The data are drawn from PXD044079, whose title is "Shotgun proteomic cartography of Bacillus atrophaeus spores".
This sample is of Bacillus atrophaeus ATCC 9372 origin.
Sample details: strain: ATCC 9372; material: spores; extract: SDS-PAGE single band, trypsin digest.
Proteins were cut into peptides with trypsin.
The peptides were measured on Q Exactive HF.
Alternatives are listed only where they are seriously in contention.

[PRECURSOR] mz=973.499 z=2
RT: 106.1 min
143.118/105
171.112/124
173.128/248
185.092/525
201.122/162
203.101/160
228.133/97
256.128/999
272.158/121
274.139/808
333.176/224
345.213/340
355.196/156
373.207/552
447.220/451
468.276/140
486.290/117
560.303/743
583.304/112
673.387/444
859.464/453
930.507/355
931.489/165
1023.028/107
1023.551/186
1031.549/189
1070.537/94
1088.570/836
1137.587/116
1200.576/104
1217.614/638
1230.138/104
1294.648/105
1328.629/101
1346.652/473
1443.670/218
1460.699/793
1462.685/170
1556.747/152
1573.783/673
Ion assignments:
mz,ion
256.128,b3-H2O
1088.570,y10
274.139,b3
1460.699,y13
560.303,y5
1573.783,y14
1217.614,y11
373.207,b4
185.092,b2-H2O
1346.652,y12
859.464,y7
447.220,y4
673.387,y6
930.507,y8
345.213,a4
333.176,y3
1443.670,y13-NH3
1031.549,y9
203.101,b2
355.196,b4-H2O
1556.747,y14-NH3
468.276,b5-H2O
171.112,internal AV
272.158,internal TAV
486.290,b5
583.304,b6-NH3
143.118,internal AV-CO
1200.576,y11-NH3
228.133,internal LN
Likeliest peptide: TTAVLNEEGTAWILNGEK (0.99)
Modifications: none | Chemical formula: C85H136N22O30 | Explained intensity: 88% | Taxon: Bacillus atrophaeus | Order not fixed by the main ion series: G16-K18